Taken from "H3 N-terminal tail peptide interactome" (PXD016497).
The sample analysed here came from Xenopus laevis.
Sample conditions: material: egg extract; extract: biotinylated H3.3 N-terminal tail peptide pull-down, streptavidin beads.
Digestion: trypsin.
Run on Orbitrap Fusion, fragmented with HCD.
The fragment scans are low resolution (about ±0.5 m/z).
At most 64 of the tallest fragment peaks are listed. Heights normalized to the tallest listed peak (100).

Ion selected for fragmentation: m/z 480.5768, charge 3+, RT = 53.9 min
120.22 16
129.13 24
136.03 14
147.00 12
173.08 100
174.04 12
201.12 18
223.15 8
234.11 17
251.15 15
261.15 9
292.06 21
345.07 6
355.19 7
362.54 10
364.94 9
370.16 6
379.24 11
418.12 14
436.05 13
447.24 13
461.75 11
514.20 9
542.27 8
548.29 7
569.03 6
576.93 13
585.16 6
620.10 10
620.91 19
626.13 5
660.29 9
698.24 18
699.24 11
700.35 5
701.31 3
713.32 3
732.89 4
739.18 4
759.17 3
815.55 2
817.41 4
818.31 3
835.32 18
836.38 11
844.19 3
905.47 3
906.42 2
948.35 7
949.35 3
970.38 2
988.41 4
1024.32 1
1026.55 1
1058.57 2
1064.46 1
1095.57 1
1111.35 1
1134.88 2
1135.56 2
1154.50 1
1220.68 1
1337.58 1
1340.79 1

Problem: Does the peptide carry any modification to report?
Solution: No modification to report.

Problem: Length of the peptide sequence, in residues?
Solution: 13 residues.

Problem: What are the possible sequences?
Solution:
1) SLSGFLHFDTTSK: almost certain

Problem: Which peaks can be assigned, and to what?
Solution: 147.00 (y(1)), 234.11 (y(2)), 698.24 (y(6)), 835.32 (y(7)), 948.35 (y(8)), 1095.57 (y(9)), 548.29 (y(9)^2), 576.93 (y(10)^2), 620.10 (y(11)^2), 201.12 (b(2)), 345.07 (b(4)), 817.41 (y(7)-H2O), 1135.56 (y(10)-NH3), 362.54 (b(7)-H2O^2), 173.08 (a(2)), 418.12 (y(7)^2 or y(4)-H2O), 436.05 (y(4) or b(8)-H2O^2), 836.38 (y(7) M+1), 949.35 (y(8) M+1)

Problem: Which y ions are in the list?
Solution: y1, y2, y6, y7, y8, y9, y10 and y11.